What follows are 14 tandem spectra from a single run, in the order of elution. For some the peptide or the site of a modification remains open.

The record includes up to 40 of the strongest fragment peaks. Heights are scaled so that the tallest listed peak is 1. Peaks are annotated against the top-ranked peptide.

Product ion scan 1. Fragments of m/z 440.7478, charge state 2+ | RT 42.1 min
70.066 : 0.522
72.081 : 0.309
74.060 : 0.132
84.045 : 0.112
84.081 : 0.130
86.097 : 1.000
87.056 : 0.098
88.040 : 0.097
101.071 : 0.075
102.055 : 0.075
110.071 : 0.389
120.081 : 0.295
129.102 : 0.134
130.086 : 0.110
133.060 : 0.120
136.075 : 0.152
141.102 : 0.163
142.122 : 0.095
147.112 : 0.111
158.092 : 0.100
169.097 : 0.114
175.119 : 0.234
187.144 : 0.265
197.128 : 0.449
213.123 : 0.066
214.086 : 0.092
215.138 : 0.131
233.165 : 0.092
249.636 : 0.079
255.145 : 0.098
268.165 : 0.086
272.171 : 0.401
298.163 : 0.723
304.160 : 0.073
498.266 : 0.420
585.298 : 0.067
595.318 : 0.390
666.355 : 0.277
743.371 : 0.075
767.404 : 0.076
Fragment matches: 175.12 y1, 272.17 y2, 498.27 y4, 249.64 y4²⁺, 595.32 y5, 298.16 y5²⁺, 666.36 y6, 767.40 y7, 215.14 b2, 158.09 y1-NH3, 255.15 y2-NH3, 197.13 b2-H2O, 268.17 b3-H2O, 187.14 a2, 141.10 int. AP-CO, 169.10 int. AP, 70.07 immonium P, 74.06 immonium T, 84.05 immonium E-H2O, 86.10 immonium L/I, 102.06 immonium E
Peptide call: LTAPPEPR
Confidence: 0.99
PTMs: none | Matched intensity: 69% | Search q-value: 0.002 | Neutral mass: 879.481 Da

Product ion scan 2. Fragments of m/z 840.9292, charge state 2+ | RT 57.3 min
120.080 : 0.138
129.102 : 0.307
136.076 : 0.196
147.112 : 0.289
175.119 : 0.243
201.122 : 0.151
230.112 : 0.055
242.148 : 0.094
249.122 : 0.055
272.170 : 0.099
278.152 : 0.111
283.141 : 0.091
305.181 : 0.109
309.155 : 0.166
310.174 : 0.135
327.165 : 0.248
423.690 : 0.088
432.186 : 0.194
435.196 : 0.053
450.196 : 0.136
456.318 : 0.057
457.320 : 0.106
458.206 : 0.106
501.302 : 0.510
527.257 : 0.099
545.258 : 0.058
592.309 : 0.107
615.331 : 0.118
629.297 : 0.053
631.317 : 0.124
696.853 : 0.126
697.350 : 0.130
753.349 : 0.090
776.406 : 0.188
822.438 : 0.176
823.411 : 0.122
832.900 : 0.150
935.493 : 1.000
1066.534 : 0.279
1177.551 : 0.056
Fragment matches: 147.11 y1, 305.18 y3, 501.30 y5, 935.49 y9, 1066.53 y10, 696.85 y13²⁺, 201.12 b2, 129.10 y1-H2O, 309.16 int. PTQ-H2O, 327.17 int. PTQ, 435.20 int. PEAH, 458.21 int. PTQM, 631.32 int. PEAHPV, 697.35 y13²⁺ iso1
Peptide call: LSSPTQMPEAHPVSAK at M+1
Confidence: 0.90
PTMs: none | Matched intensity: 54% | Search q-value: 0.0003 | Neutral mass: 1679.844 Da (M+1 peak)

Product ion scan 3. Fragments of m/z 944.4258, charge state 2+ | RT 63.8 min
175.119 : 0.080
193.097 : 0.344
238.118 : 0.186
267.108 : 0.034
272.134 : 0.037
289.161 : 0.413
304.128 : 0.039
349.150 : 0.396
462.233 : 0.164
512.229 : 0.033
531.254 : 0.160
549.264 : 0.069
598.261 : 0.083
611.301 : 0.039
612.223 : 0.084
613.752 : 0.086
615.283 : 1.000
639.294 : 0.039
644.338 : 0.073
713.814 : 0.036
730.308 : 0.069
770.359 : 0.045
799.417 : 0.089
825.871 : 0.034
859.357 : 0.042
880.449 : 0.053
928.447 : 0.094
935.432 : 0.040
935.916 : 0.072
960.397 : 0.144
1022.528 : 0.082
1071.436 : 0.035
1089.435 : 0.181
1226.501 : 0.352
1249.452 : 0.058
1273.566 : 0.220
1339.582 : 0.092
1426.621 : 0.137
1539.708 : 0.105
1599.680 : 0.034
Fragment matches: 175.12 y1, 289.16 y2, 615.28 y5, 730.31 y6, 859.36 y7, 960.40 y8, 1089.44 y9, 1226.50 y10, 613.75 y10²⁺, 1339.58 y11, 1426.62 y12, 713.81 y12²⁺, 1539.71 y13, 770.36 y13²⁺, 349.15 b2, 462.23 b3, 549.26 b4, 799.42 b6, 928.45 b7, 1273.57 b10, 1599.68 b13, 272.13 y2-NH3, 598.26 y5-NH3, 1071.44 y9-H2O, 825.87 y14-NH3²⁺, 531.25 b4-H2O, 644.34 b5-H2O, 193.10 a1, 935.43 prec-H2O²⁺, 935.92 prec-NH3²⁺, 267.11 int. HE
Peptide call: (+57.02)-YQLSIHETEDPNDNR
Confidence: 0.70
Lower-ranked matches: something unlisted (0.30)
Neutral mass: 1886.837 Da

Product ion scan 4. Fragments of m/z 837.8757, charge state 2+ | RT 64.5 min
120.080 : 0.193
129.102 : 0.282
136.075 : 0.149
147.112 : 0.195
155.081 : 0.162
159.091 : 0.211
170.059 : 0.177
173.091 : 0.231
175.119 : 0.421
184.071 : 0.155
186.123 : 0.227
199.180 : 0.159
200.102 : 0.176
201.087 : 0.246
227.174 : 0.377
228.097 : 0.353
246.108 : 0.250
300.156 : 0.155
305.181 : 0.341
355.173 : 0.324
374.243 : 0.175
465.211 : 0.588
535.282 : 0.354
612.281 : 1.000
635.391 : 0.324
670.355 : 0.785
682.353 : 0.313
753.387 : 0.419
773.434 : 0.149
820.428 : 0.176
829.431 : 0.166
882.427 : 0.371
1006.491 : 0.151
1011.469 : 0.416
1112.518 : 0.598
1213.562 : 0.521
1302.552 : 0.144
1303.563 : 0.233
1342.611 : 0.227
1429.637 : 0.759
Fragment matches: 175.12 y1, 535.28 y5, 682.35 y6, 753.39 y7, 882.43 y8, 1011.47 y9, 1112.52 y10, 1213.56 y11, 1342.61 y12, 1429.64 y13, 246.11 b2, 228.10 b2-H2O, 173.09 int. EA-CO, 201.09 int. EA, 120.08 immonium F
Peptide call: (+57.02)-STSETTEEAFSSSVR
Confidence: 0.65
Lower-ranked matches: something unlisted (0.35)
Neutral mass: 1673.737 Da

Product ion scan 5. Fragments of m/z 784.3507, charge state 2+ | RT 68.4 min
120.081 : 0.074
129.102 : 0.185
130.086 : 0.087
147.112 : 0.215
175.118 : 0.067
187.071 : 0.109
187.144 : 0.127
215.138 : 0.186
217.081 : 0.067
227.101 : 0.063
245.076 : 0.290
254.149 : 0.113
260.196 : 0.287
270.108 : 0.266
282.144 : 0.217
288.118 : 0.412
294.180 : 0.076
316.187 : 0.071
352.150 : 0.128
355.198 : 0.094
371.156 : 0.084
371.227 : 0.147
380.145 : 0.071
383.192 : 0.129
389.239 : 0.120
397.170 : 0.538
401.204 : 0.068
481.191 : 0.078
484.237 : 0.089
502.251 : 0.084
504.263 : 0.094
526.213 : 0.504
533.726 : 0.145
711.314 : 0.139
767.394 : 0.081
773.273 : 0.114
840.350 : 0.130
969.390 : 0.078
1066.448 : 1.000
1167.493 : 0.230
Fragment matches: 147.11 y1, 294.18 y2, 711.31 y5, 840.35 y6, 969.39 y7, 1066.45 y8, 533.73 y8²⁺, 1167.49 y9, 187.07 b2, 288.12 b3, 401.20 b4, 502.25 b5, 129.10 y1-H2O, 130.09 y1-NH3, 270.11 b3-H2O, 383.19 b4-H2O, 484.24 b5-H2O, 187.14 int. TL-CO, 215.14 int. TL, 217.08 int. DT, 227.10 int. PE, 316.19 int. TLT, 773.27 int. PEEC(+57.02)QQ(+0.98), 120.08 immonium F
Peptide call: ADTLTPEEC(+57.02)QQ(+0.98)FK
Confidence: 0.55
Lower-ranked matches: ADTLTPEEC(+57.02)Q(+0.98)QFK (0.45)
Neutral mass: 1566.687 Da

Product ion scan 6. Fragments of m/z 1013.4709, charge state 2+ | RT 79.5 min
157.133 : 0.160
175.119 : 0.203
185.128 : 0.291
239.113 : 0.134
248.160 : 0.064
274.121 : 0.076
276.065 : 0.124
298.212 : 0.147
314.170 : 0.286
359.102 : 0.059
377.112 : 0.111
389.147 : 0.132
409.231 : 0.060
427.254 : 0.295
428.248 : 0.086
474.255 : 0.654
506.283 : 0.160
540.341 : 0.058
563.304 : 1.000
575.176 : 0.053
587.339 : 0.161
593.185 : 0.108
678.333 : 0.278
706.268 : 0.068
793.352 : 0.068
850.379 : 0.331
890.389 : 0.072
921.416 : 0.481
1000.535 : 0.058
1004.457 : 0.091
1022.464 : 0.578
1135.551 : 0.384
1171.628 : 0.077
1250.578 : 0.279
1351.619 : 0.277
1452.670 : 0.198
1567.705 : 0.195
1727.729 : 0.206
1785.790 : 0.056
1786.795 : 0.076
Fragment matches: 175.12 y1, 1452.67 y12, 1567.71 y13, 1727.73 y14, 298.21 b3, 1022.46 y8-NH3, 1135.55 y9-NH3, 1004.46 prec-NH3²⁺
Peptide call: LLAC(+57.02)DGNEIDTMFVDRR at M+1
Confidence: 0.60
Lower-ranked matches: something unlisted (0.40)
Neutral mass: 2024.927 Da (M+1 peak)

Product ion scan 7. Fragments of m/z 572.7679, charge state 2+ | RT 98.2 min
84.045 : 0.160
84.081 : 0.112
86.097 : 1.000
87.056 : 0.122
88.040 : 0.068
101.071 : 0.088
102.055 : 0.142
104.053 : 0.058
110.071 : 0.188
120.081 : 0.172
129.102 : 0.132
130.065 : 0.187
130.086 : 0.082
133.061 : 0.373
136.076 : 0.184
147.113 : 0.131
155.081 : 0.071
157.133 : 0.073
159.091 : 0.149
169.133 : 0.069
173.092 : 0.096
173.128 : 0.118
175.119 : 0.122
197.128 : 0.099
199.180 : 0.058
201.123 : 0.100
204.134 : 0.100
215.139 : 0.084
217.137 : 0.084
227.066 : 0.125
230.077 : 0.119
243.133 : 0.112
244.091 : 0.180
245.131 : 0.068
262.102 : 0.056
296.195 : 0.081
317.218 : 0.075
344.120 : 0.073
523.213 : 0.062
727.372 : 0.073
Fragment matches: 133.06 y1, 262.10 y2, 230.08 b2, 344.12 b3, 244.09 y2-H2O, 523.21 b5-NH3, 88.04 a1, 296.20 int. PVV, 84.05 immonium E-H2O, 86.10 immonium L/I, 87.06 immonium N, 102.06 immonium E, 104.05 immonium M
Peptide call: DNNPVVMLEN
Confidence: 0.55
Lower-ranked matches: something unlisted (0.45)
Neutral mass: 1143.521 Da

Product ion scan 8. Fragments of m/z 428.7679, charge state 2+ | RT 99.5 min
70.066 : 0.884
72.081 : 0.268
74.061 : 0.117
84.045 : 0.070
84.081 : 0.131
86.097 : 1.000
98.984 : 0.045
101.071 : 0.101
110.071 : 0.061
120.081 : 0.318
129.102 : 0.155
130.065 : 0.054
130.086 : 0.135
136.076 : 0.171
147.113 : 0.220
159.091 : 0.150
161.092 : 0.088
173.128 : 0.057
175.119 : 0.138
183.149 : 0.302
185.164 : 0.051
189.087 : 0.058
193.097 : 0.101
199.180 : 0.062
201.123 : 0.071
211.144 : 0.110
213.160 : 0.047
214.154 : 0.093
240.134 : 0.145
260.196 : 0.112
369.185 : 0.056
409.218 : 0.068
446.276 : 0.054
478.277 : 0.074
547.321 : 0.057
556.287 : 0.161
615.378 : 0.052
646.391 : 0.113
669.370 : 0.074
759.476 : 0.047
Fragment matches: 147.11 y1, 260.20 y2, 446.28 y3, 547.32 y4, 646.39 y5, 759.48 y6, 211.14 b2, 129.10 y1-H2O, 130.09 y1-NH3, 183.15 a2, 173.13 int. VT-CO, 185.16 int. IV-CO, 201.12 int. VT, 213.16 int. IV, 70.07 immonium P, 72.08 immonium V, 74.06 immonium T, 84.08 immonium K-NH3, 86.10 immonium L/I, 159.09 immonium W
Peptide call: PIVTWLK
Confidence: 0.85
Lower-ranked matches: PIALMALK (0.15)
PTMs: none | Matched intensity: 67% | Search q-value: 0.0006 | Neutral mass: 855.521 Da

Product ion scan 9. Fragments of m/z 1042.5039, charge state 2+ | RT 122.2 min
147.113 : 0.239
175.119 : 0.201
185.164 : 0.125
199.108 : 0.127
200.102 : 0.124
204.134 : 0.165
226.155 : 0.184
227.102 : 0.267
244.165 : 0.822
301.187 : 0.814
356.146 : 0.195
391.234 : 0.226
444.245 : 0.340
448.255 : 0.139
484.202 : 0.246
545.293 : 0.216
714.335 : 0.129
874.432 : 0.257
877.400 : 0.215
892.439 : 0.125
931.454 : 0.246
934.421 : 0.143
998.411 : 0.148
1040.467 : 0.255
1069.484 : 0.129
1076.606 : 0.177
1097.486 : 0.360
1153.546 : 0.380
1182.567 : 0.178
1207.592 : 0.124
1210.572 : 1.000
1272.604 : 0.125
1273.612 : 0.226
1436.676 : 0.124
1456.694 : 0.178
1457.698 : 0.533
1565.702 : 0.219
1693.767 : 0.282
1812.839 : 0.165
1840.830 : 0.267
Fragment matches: 147.11 y1, 244.17 y2, 391.23 y3, 931.45 y7, 1207.59 y9, 714.34 b6, 877.40 b7, 1040.47 b8, 1153.55 b9, 1436.68 b11, 1565.70 b12, 1693.77 b13, 1840.83 b14, 226.16 y2-H2O, 185.16 a2, 1812.84 a14
Peptide call: VLGFC(+57.02)HYYLPE(+57.02)EQFPK
Confidence: 0.45
Lower-ranked matches: VLGFC(+57.02)HYYLPEE(+57.02)QFPK (0.25); something unlisted (0.30)
Neutral mass: 2082.993 Da

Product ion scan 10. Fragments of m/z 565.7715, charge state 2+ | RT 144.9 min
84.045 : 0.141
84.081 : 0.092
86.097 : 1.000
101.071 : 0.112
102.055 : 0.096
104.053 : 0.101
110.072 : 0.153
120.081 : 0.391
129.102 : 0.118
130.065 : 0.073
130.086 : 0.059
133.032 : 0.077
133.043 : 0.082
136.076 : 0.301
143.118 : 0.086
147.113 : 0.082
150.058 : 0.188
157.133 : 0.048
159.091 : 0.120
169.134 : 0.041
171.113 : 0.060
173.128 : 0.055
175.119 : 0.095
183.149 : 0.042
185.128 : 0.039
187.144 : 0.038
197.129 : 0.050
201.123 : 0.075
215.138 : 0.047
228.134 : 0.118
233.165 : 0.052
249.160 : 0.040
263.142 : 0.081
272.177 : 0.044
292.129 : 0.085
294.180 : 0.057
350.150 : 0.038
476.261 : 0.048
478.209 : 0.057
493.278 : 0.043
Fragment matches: 150.06 y1, 263.14 y2, 228.13 b2, 292.13 int. QY, 350.15 int. WY, 478.21 int. YQW, 84.05 immonium Q-NH3, 86.10 immonium L/I, 101.07 immonium Q, 104.05 immonium M, 136.08 immonium Y, 159.09 immonium W
Peptide call: VQYQWYLM
Confidence: 0.25
Lower-ranked matches: something unlisted (0.75)
Neutral mass: 1129.528 Da

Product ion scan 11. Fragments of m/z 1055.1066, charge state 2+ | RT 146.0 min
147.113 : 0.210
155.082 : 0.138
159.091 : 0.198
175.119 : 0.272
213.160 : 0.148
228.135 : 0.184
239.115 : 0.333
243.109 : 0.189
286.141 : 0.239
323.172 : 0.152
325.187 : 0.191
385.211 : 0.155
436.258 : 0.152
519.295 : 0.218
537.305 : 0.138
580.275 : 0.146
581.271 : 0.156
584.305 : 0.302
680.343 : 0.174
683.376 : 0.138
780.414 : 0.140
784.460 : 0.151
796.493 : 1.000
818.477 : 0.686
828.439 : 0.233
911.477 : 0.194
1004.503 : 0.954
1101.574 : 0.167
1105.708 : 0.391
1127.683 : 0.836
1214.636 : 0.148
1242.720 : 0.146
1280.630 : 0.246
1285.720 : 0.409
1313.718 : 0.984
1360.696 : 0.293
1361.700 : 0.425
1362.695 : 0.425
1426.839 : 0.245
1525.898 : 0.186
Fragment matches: 147.11 y1, 796.49 y7, 1105.71 y10, 1242.72 y11, 1426.84 y13, 1525.90 y14, 213.16 b2, 584.31 b5, 683.38 b6, 1004.50 b9, 1101.57 b10, 1214.64 b11, 1313.72 b12, 1285.72 a12, 243.11 int. NQ, 323.17 int. PPQ, 436.26 int. PPQL, 537.31 int. PPQLT
Peptide call: LVNQEVLADPLVPPQLTIK and a sodium ion in place of a proton (+21.982 Da), position not fixed by the fragments
Confidence: 0.90
Neutral mass: 2108.199 Da

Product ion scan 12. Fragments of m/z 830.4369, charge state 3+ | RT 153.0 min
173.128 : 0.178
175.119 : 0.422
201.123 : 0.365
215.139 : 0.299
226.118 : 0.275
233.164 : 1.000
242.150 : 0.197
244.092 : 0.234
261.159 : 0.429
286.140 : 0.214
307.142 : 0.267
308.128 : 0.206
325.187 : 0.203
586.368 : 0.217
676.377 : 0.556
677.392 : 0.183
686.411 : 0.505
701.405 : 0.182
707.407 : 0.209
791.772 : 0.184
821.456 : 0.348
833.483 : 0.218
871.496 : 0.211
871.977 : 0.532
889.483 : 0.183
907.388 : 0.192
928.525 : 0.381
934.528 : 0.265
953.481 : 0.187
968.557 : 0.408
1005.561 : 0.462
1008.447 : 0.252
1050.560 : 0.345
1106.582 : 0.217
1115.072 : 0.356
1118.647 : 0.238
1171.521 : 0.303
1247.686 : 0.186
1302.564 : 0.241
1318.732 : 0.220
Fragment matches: 307.14 y2, 928.53 y8, 707.41 y12²⁺, 821.46 y14²⁺, 871.98 y15²⁺, 1050.56 y18²⁺, 1115.07 y19²⁺, 261.16 b2, 233.16 a2
Peptide call: LFEDELTLDN(+0.98)LTRPQLVALC(+57.02)K
Confidence: 0.55
Lower-ranked matches: LFEDELTLDNLTRPQ(+0.98)LVALC(+57.02)K (0.25); something unlisted (0.20)
Neutral mass: 2488.289 Da

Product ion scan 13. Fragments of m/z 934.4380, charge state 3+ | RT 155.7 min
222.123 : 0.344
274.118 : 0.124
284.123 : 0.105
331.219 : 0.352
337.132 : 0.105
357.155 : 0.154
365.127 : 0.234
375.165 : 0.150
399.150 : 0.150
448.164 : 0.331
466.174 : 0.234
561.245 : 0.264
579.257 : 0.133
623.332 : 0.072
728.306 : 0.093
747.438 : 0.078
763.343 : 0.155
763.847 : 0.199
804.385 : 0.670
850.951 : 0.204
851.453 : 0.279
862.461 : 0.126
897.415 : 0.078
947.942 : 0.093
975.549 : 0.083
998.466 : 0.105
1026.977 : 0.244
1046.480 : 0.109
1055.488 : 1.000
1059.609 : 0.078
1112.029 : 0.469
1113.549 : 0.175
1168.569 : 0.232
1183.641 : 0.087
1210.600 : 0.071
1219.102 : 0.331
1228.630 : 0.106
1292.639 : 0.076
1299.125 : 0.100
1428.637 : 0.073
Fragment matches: 331.22 y2, 623.33 y10²⁺, 804.39 y13²⁺, 897.42 y15²⁺, 947.94 y16²⁺, 998.47 y17²⁺, 1026.98 y18²⁺, 1055.49 y19²⁺, 1112.03 y20²⁺, 1168.57 y21²⁺, 1219.10 y22²⁺, 365.13 b2, 466.17 b3, 579.26 b4, 1228.63 y10-NH3, 1046.48 y19-H2O²⁺, 448.16 b3-H2O, 561.25 b4-H2O, 337.13 a2
Peptide call: (+57.02)-FC(+57.02)TLLGGTTADAMC(+57.02)PILEFEADRR
Confidence: 0.85
Lower-ranked matches: something unlisted (0.15)
PTMs: carbamidomethylation on the N-terminus, carbamidomethylation on C2 and carbamidomethylation on C14 | Matched intensity: 64% | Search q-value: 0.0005 | Neutral mass: 2800.292 Da

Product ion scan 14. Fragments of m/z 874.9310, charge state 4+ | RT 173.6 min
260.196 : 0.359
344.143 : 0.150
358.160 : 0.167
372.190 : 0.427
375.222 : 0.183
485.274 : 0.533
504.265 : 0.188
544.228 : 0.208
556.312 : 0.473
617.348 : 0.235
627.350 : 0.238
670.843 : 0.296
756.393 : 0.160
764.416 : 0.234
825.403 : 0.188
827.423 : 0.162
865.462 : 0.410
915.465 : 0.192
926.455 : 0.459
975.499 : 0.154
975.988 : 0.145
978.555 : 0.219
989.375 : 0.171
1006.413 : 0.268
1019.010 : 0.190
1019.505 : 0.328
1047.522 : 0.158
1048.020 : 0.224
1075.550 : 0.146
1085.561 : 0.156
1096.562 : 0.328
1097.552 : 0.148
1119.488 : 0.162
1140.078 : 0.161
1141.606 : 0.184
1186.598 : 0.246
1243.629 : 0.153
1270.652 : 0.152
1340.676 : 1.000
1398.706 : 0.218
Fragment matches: 260.20 y2, 375.22 y3, 504.27 y4, 617.35 y5, 764.42 y6, 865.46 y7, 978.56 y8, 1141.61 y9, 1270.65 y10, 1398.71 y11, 975.50 y16²⁺, 1019.01 y17²⁺, 1075.55 y18²⁺, 1140.08 y19²⁺, 544.23 b5, 1006.41 b9, 1119.49 b10, 989.38 b9-NH3, 358.16 int. DEL, 1019.51 y17²⁺ iso1
Peptide call: (+57.02)-GVDNTFADELVELSTALEHQEYITFLEDLK
Confidence: 0.50
Lower-ranked matches: GVD(+57.02)NTFADELVELSTALEHQEYITFLEDLK (0.05); something unlisted (0.45)
Neutral mass: 3495.695 Da

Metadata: Source species: Mus musculus. Conditions of this sample: genotype: wild type. The protease here was trypsin. Instrument: Q Exactive Plus (fragmentation by HCD).